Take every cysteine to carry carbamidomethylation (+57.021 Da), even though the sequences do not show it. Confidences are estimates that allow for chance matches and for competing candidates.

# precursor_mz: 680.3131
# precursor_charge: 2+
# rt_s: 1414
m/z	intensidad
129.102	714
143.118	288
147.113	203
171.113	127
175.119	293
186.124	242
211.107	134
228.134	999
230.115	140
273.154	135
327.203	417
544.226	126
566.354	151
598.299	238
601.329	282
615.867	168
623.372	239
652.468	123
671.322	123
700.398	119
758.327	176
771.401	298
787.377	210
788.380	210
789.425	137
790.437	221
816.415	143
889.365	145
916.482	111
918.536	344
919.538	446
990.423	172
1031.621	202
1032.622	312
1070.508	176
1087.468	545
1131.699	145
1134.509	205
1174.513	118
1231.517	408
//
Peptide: KGSPTMCPYYR (confident)
Molecular formula: C59H90N16O17S2 | Precursor mass error: +0.4 ppm | Matched intensity: 25% | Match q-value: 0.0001 | Precursor neutral mass: 1358.612 Da | Residues whose order the peaks leave open: P8-Y10
Identified fragments: 175.119 (y1), 186.124 (b2), 273.154 (b3), 598.299 (y4), 758.327 (y5), 889.365 (y6), 990.423 (y7), 1087.468 (y8), 1174.513 (y9), 1231.517 (y10)

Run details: Conditions of this sample: organism: Metallosphaera javensis; material: whole cells; treatment: none (host monoculture). Digested with trypsin. MS2 spectra: HCD, acquired on Orbitrap Exploris 480.